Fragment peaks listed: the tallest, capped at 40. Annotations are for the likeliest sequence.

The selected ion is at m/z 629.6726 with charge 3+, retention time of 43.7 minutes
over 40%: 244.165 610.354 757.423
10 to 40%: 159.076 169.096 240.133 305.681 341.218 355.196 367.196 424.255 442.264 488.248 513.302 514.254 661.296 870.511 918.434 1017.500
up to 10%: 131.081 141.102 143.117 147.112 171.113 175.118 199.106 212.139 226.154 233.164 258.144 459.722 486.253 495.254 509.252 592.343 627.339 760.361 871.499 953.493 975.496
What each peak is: 131.081 = a2, 141.102 = internal PA-28, 147.112 = y1, 159.076 = b2, 169.096 = internal PA, 171.113 = internal PT-28, 199.106 = internal PT, 226.154 = y2-18, 240.133 = b3-18, 244.165 = y2, 258.144 = b3, 305.681 = y6^2, 367.196 = internal PAPT, 424.255 = y4-18, 442.264 = y4, 459.722 = b9^2, 509.252 = b10^2, 513.302 = y5, 592.343 = y6-18, 610.354 = y6, 757.423 = y7, 870.511 = y8, 918.434 = b9, 1017.500 = b10
Peptide matches:
- GTVVM[Oxidation]KDGNVIFPAPTPK (prob. 0.99)
Modified residues: oxidation on M5
Chemical formula: C85H139N21O25S
Calculated mass: 1885.9972 Da
Matched intensity: 78%
Cleavages seen: 10 of 17
Organism: Rattus norvegicus
Neutral mass: 1885.996 Da
Order taken from the database: G1-T2, V4-N9, P15-T16

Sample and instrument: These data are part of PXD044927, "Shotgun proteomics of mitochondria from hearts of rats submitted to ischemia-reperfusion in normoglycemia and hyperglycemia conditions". The analysed material came from Rattus norvegicus. Sample conditions: material: cardiac mitochondria; treatment: ex vivo ischemia-reperfusion; medium: hyperglycemic Krebs-Henseleit buffer. Digested with trypsin. What were the spectra measured on? Q Exactive HF.